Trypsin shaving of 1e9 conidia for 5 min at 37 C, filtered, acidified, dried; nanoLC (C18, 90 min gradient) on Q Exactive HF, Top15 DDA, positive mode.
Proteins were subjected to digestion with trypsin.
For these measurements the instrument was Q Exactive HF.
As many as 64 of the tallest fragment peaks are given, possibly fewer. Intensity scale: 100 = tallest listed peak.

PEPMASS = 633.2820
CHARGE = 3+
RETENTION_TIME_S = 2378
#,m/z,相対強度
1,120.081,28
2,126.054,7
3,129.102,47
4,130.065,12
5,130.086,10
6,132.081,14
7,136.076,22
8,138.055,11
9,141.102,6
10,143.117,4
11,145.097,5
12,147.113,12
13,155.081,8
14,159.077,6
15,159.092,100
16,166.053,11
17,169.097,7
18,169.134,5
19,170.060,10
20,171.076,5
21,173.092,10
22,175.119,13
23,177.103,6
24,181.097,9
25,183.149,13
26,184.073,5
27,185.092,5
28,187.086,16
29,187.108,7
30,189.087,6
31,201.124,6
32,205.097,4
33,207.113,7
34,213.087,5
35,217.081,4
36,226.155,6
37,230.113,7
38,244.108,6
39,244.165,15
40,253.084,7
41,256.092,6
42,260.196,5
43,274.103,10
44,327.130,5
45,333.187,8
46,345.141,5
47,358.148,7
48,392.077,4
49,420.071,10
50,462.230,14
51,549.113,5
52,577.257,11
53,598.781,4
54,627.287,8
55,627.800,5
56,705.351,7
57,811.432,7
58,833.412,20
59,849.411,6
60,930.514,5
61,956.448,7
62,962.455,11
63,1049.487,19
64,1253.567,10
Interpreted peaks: 175.119: y1; 333.187: y3; 462.230: y4; 577.257: y5; 705.351: y6; 833.412: y8; 962.455: y9; 1049.487: y10; 598.781: y11++; 1253.567: y12; 627.287: y12++; 358.148: b4; 230.113: int TAG; 256.092: int GDT-H2O; 274.103: int GDT; 345.141: int GDTA; 120.081: imm. F; 159.092: imm. W
Match: GGWGDTAGFSEGAKDEASR
Confidence in the match: firm
Competing matches: none in contention
Error: +0.2 ppm; Bonds covered: 11 of 18; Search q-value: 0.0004; Measured neutral mass: 1896.824 Da; Cleavage: one end was not made by the enzyme